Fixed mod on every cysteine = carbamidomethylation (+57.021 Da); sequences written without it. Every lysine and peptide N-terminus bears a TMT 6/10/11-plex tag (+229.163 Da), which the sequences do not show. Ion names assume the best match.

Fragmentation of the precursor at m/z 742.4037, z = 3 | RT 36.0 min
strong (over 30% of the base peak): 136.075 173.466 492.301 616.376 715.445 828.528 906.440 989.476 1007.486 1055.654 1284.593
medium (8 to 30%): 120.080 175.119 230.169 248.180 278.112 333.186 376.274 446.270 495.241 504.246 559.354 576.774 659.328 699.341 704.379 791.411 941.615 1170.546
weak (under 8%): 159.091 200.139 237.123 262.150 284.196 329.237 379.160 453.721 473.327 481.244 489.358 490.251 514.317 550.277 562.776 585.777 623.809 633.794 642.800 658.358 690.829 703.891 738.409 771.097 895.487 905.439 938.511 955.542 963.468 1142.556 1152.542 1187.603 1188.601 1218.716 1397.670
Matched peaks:
m/z 828.528: y8
m/z 616.376: y6
m/z 715.445: y7
m/z 136.075: imm(Y)
m/z 1007.486: b7
m/z 1284.593: b9
m/z 906.440: b6
m/z 989.476: b7-H2O
m/z 492.301: b2
m/z 1055.654: y10
m/z 704.379: b4
m/z 941.615: y9
m/z 1170.546: b8
m/z 278.112: internal-YN
m/z 559.354: y5
m/z 791.411: b5
m/z 333.186: y3
m/z 175.119: y1
m/z 230.169: whole tag
m/z 446.270: y4
m/z 262.150: y2
m/z 329.237: b1
m/z 379.160: internal-TYN
m/z 284.196: internal-GLL
m/z 1142.556: a8
m/z 1397.670: b10
m/z 1152.542: b8-H2O
m/z 1218.716: y11
Peptide candidates: {"VYPDSDTYNILVGLLASR": 0.99}
Modifications: only the fixed ones
Bond coverage: 16 of 17
From protein: Tetratricopeptide repeat domain-containing protein (CTHT_0031070, G0S484)
Residues: 327-344
Taxon: Chaetomium thermophilum
Measured neutral mass: 2224.189 Da

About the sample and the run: Organism of origin: Thermochaetoides thermophila. Experimental condition: strain: CGMCC 3.17990; material: mycelium; medium: CCM medium; time: 3 days growth; temperature: 30, 50 and 55 °C mixed in one TMT set; fraction: 3. Enzyme: trypsin. Note that the data were acquired on Q Exactive Plus with HCD fragmentation.